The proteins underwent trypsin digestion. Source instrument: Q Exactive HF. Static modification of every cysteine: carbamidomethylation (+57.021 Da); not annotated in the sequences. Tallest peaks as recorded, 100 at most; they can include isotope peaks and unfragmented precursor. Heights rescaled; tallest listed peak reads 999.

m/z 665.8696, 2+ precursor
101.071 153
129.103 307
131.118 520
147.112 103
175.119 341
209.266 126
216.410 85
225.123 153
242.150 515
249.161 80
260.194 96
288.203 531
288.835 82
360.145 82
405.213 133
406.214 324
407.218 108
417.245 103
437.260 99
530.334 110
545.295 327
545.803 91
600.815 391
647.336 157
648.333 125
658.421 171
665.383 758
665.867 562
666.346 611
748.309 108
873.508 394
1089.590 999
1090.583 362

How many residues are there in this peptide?
11 amino acid residues.

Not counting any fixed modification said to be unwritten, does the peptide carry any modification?
No.

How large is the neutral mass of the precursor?
In daltons, 1329.725, from (m/z − 1.00728) × 2.

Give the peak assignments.
1089.59 y_9, 665.87 p 2+, 288.20 y_2, 242.15 b_2, 873.51 y_7, 600.82 y_10-NH3 2+, 175.12 y_1, 545.30 y_9 2+, 658.42 y_5, 101.07 imm. Q, 225.12 b_2-NH3, 530.33 y_4, 417.25 y_3, 437.26 y_7 2+

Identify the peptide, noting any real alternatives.
LQSESQKLEIR
Confidence: very high, 99%